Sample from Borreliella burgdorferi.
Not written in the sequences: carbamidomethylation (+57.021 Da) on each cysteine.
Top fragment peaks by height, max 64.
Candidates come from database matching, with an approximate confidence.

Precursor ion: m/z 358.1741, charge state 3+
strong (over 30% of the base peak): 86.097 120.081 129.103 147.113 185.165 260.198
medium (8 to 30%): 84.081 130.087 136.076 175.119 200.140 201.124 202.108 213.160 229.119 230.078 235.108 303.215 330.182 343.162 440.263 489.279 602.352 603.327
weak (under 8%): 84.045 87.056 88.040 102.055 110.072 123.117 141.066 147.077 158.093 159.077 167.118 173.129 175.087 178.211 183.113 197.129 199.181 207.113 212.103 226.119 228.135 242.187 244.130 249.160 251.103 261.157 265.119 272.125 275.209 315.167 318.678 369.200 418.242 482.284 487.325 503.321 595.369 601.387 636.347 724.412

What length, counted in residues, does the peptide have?
Its length is 8 residues.

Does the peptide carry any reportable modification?
Yes. The peptide carries the following: phosphorylation on Y2.

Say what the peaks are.
147.113 [y(1) +K], 260.198 [y(2) +I], 489.279 [y(4) +DN], 602.352 [y(5) +L], 129.103 [y(1)-18], 130.087 [y(1)-17], 242.187 [y(2)-18], 87.056 [a(1)], 343.162 [int LDN], 84.081 [imm(K-17)], 86.097 [imm(L/I)], 88.040 [imm(D)], 136.076 [imm(Y)]

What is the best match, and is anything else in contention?
1) NY(ph)ILDNIK (98%)

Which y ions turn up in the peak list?
y1, y2, y4 and y5.

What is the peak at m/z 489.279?
The m/z 489.279 peak is y(4), meaning the last 4 residues (DNIK), charge 1+.